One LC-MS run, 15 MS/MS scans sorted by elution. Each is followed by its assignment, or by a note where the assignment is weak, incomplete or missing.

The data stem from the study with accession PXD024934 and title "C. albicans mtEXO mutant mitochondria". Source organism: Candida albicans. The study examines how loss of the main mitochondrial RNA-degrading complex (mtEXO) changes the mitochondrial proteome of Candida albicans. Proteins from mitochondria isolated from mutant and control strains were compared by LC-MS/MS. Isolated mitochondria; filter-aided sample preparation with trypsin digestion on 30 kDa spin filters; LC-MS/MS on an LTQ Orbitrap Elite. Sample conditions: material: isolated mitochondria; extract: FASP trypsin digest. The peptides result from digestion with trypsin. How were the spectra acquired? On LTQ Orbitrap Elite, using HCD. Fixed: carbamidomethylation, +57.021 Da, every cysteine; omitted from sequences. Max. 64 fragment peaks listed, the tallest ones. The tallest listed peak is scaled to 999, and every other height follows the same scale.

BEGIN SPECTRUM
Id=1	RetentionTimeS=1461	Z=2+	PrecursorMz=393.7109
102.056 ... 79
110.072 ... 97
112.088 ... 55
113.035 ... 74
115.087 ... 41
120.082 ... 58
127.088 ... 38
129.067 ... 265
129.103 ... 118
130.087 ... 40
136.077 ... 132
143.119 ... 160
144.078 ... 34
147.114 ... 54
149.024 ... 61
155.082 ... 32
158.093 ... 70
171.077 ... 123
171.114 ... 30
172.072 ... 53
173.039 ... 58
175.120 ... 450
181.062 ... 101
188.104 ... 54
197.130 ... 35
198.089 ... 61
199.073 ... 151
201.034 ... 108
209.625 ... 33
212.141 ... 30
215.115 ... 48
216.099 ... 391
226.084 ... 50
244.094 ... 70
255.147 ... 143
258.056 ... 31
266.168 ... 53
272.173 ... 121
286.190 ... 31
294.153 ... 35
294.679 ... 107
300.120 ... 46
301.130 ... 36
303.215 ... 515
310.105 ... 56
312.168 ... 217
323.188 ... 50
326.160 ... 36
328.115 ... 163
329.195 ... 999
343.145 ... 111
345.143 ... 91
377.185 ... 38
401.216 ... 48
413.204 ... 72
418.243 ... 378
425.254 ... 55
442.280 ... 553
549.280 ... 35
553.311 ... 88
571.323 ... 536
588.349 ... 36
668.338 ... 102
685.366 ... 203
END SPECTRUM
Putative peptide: TNELGPR (prob. 99%)
Chemical formula: C32H55N11O12
Calculated monoisotopic mass: 785.4032 Da
Peaks accounted for: 102.056 = imm E; 112.088 = imm R-NH3; 127.088 = internal-GP-CO; 143.119 = internal-LG-CO; 155.082 = internal-GP; 158.093 = y1-NH3; 171.114 = internal-LG; 175.120 = y1; 188.104 = a2; 198.089 = b2-H2O; 199.073 = b2-NH3; 216.099 = b2; 226.084 = internal-NE-H2O; 244.094 = internal-NE; 255.147 = y2-NH3; 272.173 = y2; 312.168 = y3-NH3; 328.115 = b3-NH3; 329.195 = y3; 345.143 = b3; 425.254 = y4-NH3; 442.280 = y4; 553.311 = y5-H2O; 571.323 = y5; 668.338 = y6-NH3; 685.366 = y6

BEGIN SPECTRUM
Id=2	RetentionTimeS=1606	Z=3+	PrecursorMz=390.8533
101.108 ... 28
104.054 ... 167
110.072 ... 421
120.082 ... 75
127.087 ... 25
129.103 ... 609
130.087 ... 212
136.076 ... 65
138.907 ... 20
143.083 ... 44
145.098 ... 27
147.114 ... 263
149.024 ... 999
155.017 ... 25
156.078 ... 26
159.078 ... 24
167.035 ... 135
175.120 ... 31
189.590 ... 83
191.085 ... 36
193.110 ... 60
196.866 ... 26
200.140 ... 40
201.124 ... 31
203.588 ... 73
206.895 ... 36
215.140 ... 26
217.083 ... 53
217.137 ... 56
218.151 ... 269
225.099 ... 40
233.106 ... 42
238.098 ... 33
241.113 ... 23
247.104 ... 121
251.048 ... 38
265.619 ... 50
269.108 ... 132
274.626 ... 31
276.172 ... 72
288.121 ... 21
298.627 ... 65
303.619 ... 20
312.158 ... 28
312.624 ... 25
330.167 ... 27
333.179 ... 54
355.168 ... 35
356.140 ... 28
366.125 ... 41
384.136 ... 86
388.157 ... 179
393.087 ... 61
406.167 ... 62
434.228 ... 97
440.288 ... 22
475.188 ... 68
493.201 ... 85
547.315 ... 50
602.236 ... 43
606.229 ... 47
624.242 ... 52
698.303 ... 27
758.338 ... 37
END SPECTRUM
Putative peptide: HMHSMITDAK (prob. 99%)
Chemical formula: C48H79N15O15S2
Calculated monoisotopic mass: 1169.5321 Da
Peaks accounted for: 101.108 = imm K; 104.054 = imm M; 110.072 = imm H; 129.103 = y1-H2O; 130.087 = y1-NH3; 147.114 = y1; 200.140 = y2-H2O; 201.124 = y2-NH3; 203.588 = b3^2; 215.140 = internal-IT; 217.083 = internal-TD; 218.151 = y2; 225.099 = internal-HS; 238.098 = b4-H2O^2; 241.113 = a2; 247.104 = b4^2; 269.108 = b2; 288.121 = internal-TDA; 303.619 = b5-H2O^2; 312.158 = internal-ITD-H2O; 312.624 = b5^2; 330.167 = internal-ITD; 333.179 = y3; 356.140 = internal-MHS; 388.157 = b3-H2O; 406.167 = b3; 434.228 = y4; 475.188 = b4-H2O; 493.201 = b4; 547.315 = y5; 606.229 = b5-H2O; 624.242 = b5

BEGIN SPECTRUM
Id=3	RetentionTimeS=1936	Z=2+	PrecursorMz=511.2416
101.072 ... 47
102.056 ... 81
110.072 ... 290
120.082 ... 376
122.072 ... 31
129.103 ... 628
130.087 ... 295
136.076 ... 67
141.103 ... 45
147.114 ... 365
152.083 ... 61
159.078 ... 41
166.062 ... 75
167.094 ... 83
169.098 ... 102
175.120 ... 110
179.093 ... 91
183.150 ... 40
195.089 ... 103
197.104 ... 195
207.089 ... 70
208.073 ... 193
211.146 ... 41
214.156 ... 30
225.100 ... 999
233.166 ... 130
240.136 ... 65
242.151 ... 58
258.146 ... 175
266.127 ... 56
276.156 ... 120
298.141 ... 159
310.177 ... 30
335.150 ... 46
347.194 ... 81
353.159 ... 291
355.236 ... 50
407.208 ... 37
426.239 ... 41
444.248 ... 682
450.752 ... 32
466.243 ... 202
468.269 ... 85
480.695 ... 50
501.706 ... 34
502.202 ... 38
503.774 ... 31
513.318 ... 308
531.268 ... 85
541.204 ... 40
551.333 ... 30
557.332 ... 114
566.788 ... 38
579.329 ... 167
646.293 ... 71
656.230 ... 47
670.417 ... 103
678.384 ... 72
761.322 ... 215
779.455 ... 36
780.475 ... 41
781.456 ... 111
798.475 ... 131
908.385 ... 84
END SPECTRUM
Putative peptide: LFDDNNQR (prob. 90%)
Chemical formula: C42H64N14O16
Calculated monoisotopic mass: 1020.4625 Da
Peaks accounted for: 101.072 = imm Q; 120.082 = imm F; 175.120 = y1; 233.166 = a2; 531.268 = y4; 646.293 = y5; 761.322 = y6; 908.385 = y7

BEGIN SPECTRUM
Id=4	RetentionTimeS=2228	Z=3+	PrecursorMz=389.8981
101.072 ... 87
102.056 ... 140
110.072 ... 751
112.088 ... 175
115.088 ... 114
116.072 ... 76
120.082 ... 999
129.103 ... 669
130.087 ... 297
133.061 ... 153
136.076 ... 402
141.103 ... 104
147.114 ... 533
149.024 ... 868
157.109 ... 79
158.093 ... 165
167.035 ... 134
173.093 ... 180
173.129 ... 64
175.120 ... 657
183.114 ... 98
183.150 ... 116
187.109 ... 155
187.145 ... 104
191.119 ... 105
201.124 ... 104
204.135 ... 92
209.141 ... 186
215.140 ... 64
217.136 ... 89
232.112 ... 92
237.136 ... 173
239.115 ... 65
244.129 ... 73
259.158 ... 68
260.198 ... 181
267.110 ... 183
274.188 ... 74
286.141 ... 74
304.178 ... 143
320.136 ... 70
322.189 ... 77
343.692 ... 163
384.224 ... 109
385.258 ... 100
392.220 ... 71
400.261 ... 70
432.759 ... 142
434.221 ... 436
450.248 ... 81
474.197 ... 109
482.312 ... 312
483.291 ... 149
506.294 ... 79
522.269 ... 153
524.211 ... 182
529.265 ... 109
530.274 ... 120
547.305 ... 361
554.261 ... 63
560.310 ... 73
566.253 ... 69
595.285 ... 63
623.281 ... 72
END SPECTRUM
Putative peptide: RFPERPPLR (prob. 99%)
Chemical formula: C53H86N18O12
Calculated monoisotopic mass: 1166.6673 Da
Peaks accounted for: 102.056 = imm E; 112.088 = imm R-NH3; 120.082 = imm F; 157.109 = y1-H2O; 158.093 = y1-NH3; 175.120 = y1; 304.178 = b2; 343.692 = b5^2; 384.224 = precursor-NH3^3; 385.258 = y3; 392.220 = b6^2; 432.759 = y7^2; 482.312 = y4; 506.294 = y8^2; 530.274 = b4

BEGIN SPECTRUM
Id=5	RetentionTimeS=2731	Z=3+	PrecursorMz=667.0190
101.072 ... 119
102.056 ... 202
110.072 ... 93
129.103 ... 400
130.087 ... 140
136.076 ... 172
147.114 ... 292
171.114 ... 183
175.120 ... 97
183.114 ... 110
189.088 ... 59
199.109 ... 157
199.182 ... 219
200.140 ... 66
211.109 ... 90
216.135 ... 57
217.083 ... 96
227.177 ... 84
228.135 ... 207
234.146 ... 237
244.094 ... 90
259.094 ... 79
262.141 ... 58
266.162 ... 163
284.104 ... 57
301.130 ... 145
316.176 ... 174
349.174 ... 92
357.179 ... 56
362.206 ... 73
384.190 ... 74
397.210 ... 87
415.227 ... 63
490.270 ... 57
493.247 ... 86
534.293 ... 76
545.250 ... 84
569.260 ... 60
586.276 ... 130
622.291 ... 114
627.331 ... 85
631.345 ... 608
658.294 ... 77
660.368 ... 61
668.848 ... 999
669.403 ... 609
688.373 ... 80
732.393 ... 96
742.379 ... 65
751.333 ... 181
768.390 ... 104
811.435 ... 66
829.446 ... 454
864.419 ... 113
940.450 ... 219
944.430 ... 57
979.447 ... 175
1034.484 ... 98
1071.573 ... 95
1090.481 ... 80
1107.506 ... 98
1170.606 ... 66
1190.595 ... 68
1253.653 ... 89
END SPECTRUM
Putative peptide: ILKDQLNSEEPTPSAQTK (prob. 90%)
Chemical formula: C85H143N23O32
Calculated monoisotopic mass: 1998.0269 Da
Peaks accounted for: 101.072 = imm Q; 102.056 = imm E; 129.103 = y1-H2O; 130.087 = y1-NH3; 147.114 = y1; 199.182 = a2; 227.177 = b2; 316.176 = y6^2; 357.179 = internal-DQL; 384.190 = internal-PSAQ; 415.227 = y8^2; 534.293 = y5; 631.345 = y6; 732.393 = y7; 768.390 = b14-NH3^2; 811.435 = y8-H2O; 829.446 = y8; 1170.606 = b10
Looks chimeric with: LNQDLEEMQSK/2 at m/z 667.82, with 228.135 = b2; 234.146 = y2; 362.206 = y3; 493.247 = y4; 622.291 = y5; 751.333 = y6; 864.419 = y7; 979.447 = y8; 1107.506 = y9

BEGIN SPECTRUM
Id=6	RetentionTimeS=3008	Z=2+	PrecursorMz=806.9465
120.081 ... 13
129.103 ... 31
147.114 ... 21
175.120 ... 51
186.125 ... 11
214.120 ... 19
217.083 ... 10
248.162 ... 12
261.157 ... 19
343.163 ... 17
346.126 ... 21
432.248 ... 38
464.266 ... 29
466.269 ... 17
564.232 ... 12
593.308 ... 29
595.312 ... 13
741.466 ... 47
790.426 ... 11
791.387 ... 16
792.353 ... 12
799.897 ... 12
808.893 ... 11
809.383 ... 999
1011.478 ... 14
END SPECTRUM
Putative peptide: RISGQDLQNAGLVNK (prob. 60%)
Peaks accounted for: 129.103 = y1-H2O; 147.114 = y1; 261.157 = y2

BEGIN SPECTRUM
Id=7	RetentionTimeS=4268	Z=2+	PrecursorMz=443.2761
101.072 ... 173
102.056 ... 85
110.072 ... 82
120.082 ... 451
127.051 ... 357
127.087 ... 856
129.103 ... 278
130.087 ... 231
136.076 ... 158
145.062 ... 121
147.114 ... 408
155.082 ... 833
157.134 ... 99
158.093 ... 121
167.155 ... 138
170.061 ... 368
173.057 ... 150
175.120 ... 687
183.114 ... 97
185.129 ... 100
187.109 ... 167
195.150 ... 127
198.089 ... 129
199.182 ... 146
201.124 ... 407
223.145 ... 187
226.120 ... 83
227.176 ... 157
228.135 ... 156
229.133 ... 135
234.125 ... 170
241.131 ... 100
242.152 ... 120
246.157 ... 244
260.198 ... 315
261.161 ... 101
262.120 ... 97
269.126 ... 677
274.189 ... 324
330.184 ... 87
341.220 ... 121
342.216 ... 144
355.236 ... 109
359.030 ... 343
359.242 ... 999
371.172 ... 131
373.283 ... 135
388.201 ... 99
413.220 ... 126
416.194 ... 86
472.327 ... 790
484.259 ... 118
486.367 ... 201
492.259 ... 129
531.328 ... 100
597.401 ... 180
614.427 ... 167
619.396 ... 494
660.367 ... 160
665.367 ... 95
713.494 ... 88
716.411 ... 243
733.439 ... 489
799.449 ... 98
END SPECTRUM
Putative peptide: GDVQLLLK (prob. 75%); GDVQLILK (prob. 15%)
These differ only by I and L, which have the same mass.
Peaks accounted for (first sequence): 101.072 = imm Q; 129.103 = y1-H2O; 130.087 = y1-NH3; 145.062 = a2; 147.114 = y1; 173.057 = b2; 260.198 = y2; 373.283 = y3; 486.367 = y4; 597.401 = y5-NH3; 614.427 = y5; 713.494 = y6

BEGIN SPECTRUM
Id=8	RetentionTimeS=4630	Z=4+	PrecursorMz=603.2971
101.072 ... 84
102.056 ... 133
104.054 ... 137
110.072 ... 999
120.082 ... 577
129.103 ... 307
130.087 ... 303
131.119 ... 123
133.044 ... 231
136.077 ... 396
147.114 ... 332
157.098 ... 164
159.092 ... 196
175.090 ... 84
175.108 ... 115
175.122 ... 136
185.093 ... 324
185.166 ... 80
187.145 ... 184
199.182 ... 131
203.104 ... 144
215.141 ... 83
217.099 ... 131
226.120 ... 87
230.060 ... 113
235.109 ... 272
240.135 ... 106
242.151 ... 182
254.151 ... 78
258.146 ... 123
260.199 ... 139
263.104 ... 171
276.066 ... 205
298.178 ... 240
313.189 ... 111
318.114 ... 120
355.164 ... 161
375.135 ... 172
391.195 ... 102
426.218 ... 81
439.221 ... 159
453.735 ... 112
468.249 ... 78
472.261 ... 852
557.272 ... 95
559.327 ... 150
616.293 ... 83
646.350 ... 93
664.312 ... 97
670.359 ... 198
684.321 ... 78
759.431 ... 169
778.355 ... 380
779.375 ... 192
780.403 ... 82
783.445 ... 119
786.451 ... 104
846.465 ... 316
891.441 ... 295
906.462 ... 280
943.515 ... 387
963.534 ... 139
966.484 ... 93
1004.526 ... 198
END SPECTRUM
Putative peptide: CDVIVHSASPMHGLPQEIYEK (prob. 90%)
Chemical formula: C105H164N28O33S2
Calculated monoisotopic mass: 2409.1457 Da
Peaks accounted for: 101.072 = imm Q; 102.056 = imm E; 104.054 = imm M; 110.072 = imm H; 129.103 = y1-H2O; 130.087 = y1-NH3; 133.044 = a1; 136.077 = imm Y; 147.114 = y1; 258.146 = y2-H2O; 276.066 = b2; 355.164 = internal-PQE; 375.135 = b3; 439.221 = y3; 453.735 = y7^2; 468.249 = internal-LPQE; 906.462 = y7
Looks chimeric with: TTLLNCLSER/2 at m/z 603.81, with 175.122 = y1; 203.104 = b2; 391.195 = y3; 664.312 = y5; 778.355 = y6; 891.441 = y7; 1004.526 = y8

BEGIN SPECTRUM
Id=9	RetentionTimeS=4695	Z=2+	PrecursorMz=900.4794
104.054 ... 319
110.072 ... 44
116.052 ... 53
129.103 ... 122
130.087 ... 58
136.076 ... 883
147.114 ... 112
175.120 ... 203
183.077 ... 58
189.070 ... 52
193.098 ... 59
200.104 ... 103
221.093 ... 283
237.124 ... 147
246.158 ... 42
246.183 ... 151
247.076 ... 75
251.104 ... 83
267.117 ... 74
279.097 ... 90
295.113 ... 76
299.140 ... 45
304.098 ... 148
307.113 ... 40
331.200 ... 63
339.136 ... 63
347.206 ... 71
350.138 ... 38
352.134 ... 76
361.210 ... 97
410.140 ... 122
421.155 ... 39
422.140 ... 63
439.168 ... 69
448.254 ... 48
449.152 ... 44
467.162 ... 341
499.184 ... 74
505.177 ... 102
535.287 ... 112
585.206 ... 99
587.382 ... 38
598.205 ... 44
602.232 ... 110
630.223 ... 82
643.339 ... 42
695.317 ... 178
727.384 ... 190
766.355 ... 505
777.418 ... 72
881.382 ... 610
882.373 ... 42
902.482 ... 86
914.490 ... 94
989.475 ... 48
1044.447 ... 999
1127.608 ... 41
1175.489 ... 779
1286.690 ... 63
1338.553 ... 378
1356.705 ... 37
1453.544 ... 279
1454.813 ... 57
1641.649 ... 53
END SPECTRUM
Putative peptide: AQSNLDKLNNDLIDVK (prob. 90%)
Chemical formula: C76H130N22O28
Calculated monoisotopic mass: 1798.9425 Da
Peaks accounted for: 129.103 = y1-H2O; 130.087 = y1-NH3; 147.114 = y1; 183.077 = b2-NH3; 200.104 = b2; 246.183 = y2; 361.210 = y3; 587.382 = y5

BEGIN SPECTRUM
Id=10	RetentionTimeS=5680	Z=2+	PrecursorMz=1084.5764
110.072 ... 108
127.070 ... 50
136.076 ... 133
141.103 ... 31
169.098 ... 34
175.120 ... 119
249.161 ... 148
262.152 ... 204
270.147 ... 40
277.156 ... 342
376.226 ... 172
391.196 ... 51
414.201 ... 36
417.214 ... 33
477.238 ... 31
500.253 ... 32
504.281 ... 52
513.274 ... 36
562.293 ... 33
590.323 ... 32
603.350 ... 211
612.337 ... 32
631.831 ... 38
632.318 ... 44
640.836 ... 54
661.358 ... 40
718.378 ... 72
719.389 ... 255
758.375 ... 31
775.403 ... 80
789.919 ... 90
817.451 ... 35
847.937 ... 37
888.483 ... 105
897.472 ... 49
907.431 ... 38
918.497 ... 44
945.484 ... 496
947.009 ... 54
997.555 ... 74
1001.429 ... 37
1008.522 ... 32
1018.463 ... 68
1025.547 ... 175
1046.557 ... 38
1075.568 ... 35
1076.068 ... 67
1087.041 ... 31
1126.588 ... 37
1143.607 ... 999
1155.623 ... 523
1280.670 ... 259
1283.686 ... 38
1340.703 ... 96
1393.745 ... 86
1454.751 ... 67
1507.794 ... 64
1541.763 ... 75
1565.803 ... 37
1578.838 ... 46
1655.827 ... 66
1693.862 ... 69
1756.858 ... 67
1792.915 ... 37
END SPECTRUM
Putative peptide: IYVVDANLHPQTVDVIESR (prob. 99%)
Chemical formula: C96H154N26O31
Calculated monoisotopic mass: 2167.1273 Da
Peaks accounted for: 110.072 = imm H; 136.076 = imm Y; 175.120 = y1; 249.161 = a2; 262.152 = y2; 277.156 = b2; 376.226 = b3; 391.196 = y3; 414.201 = internal-DANL; 477.238 = internal-YVVD; 504.281 = y4; 513.274 = b9^2; 590.323 = b5; 603.350 = y5; 631.831 = y11-H2O^2; 632.318 = y11-NH3^2; 640.836 = y11^2; 661.358 = b6; 718.378 = y6; 758.375 = b7-NH3; 775.403 = b7; 789.919 = y14^2; 817.451 = y7; 888.483 = b8; 918.497 = y8; 945.484 = b17-NH3^2; 997.555 = a9; 1008.522 = b9-NH3; 1025.547 = b9; 1046.557 = y9; 1075.568 = precursor-H2O^2; 1076.068 = precursor-NH3^2; 1126.588 = y10-NH3; 1143.607 = y10; 1280.670 = y11; 1393.745 = y12; 1507.794 = y13; 1565.803 = b14; 1578.838 = y14; 1693.862 = y15; 1792.915 = y16

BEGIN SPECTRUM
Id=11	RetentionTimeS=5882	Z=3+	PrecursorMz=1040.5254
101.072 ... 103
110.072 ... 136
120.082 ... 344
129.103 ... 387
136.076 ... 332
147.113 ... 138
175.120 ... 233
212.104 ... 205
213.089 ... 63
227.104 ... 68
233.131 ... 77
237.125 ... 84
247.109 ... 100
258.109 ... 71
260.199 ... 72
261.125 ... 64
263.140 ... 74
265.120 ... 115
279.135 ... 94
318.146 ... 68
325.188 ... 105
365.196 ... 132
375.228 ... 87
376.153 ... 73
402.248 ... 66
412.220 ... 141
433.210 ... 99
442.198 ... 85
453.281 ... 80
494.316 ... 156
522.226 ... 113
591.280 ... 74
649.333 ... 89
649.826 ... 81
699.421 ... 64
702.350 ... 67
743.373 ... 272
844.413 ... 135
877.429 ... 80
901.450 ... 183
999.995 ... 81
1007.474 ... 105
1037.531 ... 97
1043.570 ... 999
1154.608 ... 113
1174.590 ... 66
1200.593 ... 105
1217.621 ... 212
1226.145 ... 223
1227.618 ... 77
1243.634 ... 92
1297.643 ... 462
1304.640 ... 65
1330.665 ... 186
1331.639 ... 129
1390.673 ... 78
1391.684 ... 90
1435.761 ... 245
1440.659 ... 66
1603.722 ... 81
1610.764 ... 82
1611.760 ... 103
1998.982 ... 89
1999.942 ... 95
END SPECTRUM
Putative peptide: YTEQFPNLKPTPDYKPYSEQELYIR (prob. 90%)
Chemical formula: C145H211N33O44
Calculated monoisotopic mass: 3118.5288 Da
Peaks accounted for: 101.072 = imm Q; 120.082 = imm F; 136.076 = imm Y; 175.120 = y1; 237.125 = a2; 247.109 = b2-H2O; 265.120 = b2; 325.188 = internal-PNL; 376.153 = b3-H2O; 453.281 = internal-PNLK; 522.226 = b4; 649.333 = y10^2; 702.350 = internal-PTPDYK; 999.995 = y16^2; 1037.531 = y8; 1200.593 = y9; 1217.621 = y20-NH3^2; 1226.145 = y20^2; 1297.643 = y10; 1998.982 = y16

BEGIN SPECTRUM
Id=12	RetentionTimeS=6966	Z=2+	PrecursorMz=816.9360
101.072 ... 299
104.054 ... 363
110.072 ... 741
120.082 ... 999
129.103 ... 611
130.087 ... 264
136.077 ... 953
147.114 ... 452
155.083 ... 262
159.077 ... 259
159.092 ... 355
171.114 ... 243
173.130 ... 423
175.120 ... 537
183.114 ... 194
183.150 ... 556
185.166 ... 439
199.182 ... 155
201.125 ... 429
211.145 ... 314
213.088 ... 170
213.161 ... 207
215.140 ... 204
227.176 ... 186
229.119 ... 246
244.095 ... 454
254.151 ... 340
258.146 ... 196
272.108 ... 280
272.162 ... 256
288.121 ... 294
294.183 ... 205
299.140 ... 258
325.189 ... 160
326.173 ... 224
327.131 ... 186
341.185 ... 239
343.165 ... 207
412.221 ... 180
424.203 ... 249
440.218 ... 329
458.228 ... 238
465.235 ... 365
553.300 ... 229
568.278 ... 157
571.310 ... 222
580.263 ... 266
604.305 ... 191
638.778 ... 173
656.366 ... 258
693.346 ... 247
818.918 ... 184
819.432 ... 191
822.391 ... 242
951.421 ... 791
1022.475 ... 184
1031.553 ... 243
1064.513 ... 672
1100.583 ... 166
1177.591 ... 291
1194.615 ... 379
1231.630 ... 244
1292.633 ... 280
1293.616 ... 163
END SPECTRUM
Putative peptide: LDPIYNVTISLNDR (prob. 90%)
Chemical formula: C72H117N19O24
Calculated monoisotopic mass: 1631.8519 Da
Peaks accounted for: 136.077 = imm Y; 175.120 = y1; 201.125 = a2; 229.119 = b2; 326.173 = b3; 604.305 = y5; 1031.553 = y9; 1177.591 = y10-NH3; 1194.615 = y10
Looks chimeric with: LGTADLIEELDSSGSK/2 at m/z 817.91, with 147.114 = y1; 171.114 = b2; 272.162 = b3; 458.228 = b5; 465.235 = y5; 571.310 = b6; 580.263 = y6; 693.346 = y7; 822.391 = y8; 1064.513 = y10; 1292.633 = y12

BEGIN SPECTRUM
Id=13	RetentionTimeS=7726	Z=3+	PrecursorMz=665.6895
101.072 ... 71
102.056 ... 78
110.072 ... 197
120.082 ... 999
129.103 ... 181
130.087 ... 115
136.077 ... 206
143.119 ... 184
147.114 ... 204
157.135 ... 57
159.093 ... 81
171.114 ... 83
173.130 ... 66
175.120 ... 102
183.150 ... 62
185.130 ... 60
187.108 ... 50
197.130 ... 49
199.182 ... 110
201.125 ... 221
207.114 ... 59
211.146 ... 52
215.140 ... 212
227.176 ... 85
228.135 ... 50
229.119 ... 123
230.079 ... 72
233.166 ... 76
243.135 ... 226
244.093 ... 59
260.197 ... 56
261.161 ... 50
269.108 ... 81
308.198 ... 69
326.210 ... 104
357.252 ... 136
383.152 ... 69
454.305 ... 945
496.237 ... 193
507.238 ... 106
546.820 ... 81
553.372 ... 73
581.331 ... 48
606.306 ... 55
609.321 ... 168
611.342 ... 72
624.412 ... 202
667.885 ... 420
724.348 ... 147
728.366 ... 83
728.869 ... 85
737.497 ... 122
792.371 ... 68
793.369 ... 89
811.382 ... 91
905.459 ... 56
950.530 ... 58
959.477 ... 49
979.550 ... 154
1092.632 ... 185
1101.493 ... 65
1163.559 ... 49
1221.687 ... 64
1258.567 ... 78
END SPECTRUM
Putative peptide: HMNLIDSFNDAIAVPPIK (prob. 99%)
Chemical formula: C90H143N23O26S
Calculated monoisotopic mass: 1994.0295 Da
Peaks accounted for: 110.072 = imm H; 120.082 = imm F; 129.103 = y1-H2O; 130.087 = y1-NH3; 143.119 = internal-AV-CO; 147.114 = y1; 157.135 = internal-AI-CO; 171.114 = internal-AV; 183.150 = internal-PI-CO; 185.130 = internal-AI; 197.130 = internal-VP; 199.182 = internal-LI-CO; 201.125 = internal-ID-CO; 211.146 = internal-PI; 227.176 = internal-LI; 228.135 = internal-NL; 229.119 = internal-ID; 230.079 = internal-ND; 260.197 = y2; 269.108 = b2; 308.198 = internal-PPI; 357.252 = y3; 383.152 = b3; 454.305 = y4; 496.237 = b4; 553.372 = y5; 609.321 = b5; 624.412 = y6; 724.348 = b6; 737.497 = y7; 793.369 = b7-H2O; 811.382 = b7; 1258.567 = b11

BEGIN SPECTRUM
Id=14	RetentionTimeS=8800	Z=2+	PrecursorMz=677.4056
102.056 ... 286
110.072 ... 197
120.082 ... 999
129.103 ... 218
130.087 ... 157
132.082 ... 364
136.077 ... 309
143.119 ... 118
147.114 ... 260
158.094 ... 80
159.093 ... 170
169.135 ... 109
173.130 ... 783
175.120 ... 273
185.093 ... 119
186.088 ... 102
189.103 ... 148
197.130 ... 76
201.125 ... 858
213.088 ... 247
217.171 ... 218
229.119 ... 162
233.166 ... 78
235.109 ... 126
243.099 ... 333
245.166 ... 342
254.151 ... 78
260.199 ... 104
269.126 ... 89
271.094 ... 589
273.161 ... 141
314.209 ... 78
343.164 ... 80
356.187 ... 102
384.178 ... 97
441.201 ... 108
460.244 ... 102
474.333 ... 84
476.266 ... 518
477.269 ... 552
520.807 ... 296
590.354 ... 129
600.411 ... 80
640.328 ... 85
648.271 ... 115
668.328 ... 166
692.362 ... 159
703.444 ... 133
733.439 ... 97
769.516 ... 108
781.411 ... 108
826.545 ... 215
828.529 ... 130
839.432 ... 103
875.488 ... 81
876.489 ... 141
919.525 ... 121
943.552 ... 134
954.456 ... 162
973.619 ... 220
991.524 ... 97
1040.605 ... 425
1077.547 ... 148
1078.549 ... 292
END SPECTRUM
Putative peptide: SIIPDIDNLLIK (prob. 99%)
Chemical formula: C62H108N14O19
Calculated monoisotopic mass: 1352.7915 Da
Peaks accounted for: 129.103 = y1-H2O; 130.087 = y1-NH3; 147.114 = y1; 173.130 = a2; 201.125 = b2; 260.199 = y2; 314.209 = b3; 343.164 = internal-IDN; 441.201 = internal-PDID; 520.807 = y9^2; 600.411 = y5; 668.328 = internal-PDIDNL; 828.529 = y7; 943.552 = y8; 1040.605 = y9

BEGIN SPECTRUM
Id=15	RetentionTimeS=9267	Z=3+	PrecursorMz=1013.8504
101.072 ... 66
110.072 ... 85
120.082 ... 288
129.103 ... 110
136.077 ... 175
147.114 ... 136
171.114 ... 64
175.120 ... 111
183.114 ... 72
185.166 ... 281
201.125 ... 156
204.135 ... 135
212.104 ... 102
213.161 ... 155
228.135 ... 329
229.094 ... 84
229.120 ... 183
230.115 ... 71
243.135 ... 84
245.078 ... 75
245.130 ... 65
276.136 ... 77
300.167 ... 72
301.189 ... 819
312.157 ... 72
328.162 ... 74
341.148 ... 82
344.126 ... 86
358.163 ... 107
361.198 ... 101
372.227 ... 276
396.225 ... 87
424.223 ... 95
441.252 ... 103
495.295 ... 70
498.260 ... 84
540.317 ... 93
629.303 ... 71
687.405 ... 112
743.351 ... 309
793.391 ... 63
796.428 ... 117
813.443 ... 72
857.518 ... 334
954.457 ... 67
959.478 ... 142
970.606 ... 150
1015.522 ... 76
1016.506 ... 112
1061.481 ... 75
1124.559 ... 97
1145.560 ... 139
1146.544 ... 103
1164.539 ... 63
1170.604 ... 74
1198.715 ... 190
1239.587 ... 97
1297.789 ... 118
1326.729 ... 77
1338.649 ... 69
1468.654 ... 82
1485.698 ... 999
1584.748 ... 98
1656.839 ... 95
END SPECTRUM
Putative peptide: VLGGNVSSVIEDLTAVPNEGEYANLHWR (prob. 90%)
Chemical formula: C134H207N37O44
Calculated monoisotopic mass: 3038.5098 Da
Peaks accounted for: 110.072 = imm H; 136.077 = imm Y; 175.120 = y1; 185.166 = a2; 213.161 = b2; 228.135 = internal-LGG; 229.094 = internal-GGN; 328.162 = internal-GGNV; 341.148 = internal-PNE; 358.163 = internal-IED; 361.198 = y2; 424.223 = b5-NH3; 441.252 = b5; 498.260 = y3; 540.317 = b6; 743.351 = y12^2; 796.428 = y6; 813.443 = b9; 959.478 = y7; 1145.560 = y9; 1170.604 = b12; 1468.654 = y12-NH3; 1485.698 = y12; 1584.748 = y13